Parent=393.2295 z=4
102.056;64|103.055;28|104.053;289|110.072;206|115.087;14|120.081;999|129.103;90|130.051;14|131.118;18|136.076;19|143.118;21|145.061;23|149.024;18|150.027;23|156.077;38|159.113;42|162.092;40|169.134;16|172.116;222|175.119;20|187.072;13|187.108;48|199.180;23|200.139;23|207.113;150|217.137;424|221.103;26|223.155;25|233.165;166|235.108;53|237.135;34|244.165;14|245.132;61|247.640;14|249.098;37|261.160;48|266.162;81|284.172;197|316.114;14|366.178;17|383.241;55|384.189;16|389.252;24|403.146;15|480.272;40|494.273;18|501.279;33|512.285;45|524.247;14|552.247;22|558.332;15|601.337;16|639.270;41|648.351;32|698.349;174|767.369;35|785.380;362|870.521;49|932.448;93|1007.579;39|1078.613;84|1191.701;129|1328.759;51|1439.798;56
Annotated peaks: immonium H = 110.072, y10 = 1191.701, y9 = 1078.613, y12-NH3 = 1439.798, y11 = 1328.759, y7 = 870.521, y8 = 1007.579, y3 = 389.252, y1 = 175.119, y5 = 601.337
Match: LQHLAHLRPDLTR, 90%
Formula: C69H116N24O18
Monoisotopic mass: 1568.8899 Da
Error: -0.7 ppm
Share of listed intensity explained: 13%
Bond coverage: 8 of 12
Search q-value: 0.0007
Precursor neutral mass: 1568.889 Da
Residues the ladder does not order: L1-Q2, L7-R8, P9-D10, L11-T12

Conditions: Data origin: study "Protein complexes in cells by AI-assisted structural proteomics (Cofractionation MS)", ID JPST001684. Sample: Bacillus subtilis subsp. subtilis str. 168. Experimental condition: strain: 168. For digestion, trypsin was used. MS/MS acquired on Q Exactive.